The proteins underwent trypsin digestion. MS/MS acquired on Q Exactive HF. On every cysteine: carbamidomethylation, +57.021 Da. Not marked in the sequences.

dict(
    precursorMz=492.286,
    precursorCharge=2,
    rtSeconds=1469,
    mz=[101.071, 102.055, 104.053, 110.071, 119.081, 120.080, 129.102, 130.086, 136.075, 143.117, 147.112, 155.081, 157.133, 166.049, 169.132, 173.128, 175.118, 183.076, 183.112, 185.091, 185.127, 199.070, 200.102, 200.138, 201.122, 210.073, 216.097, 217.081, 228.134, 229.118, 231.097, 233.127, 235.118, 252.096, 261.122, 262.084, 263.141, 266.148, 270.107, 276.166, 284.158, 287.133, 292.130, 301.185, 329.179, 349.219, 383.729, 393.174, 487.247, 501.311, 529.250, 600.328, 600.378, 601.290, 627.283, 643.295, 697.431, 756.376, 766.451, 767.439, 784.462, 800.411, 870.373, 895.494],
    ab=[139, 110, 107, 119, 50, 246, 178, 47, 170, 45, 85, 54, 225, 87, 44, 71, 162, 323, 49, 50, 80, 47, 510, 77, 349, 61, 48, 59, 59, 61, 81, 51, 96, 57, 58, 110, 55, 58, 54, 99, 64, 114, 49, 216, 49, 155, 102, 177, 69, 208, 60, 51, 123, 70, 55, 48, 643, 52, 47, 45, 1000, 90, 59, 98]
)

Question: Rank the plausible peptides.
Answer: AQSPVNIVR
Match probability: 99%

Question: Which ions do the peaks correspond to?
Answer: y7 784.462 | y6 697.431 | b2 200.102 | b2-NH3 183.076 | y4 501.311 | y1 175.118 | y6 2+ 349.219 | imm(Q) 101.071 | y5 600.378 | b3 287.133 | y7-H2O 2+ 383.729 | y8-NH3 895.494 | internal NI-CO 200.138 | internal SPV 284.158 | internal NI 228.134 | internal SPV-H2O 266.148 | b3-NH3 270.107 | internal SP 185.091 | internal QS 216.097 | y7-H2O 766.451 | y7-NH3 767.439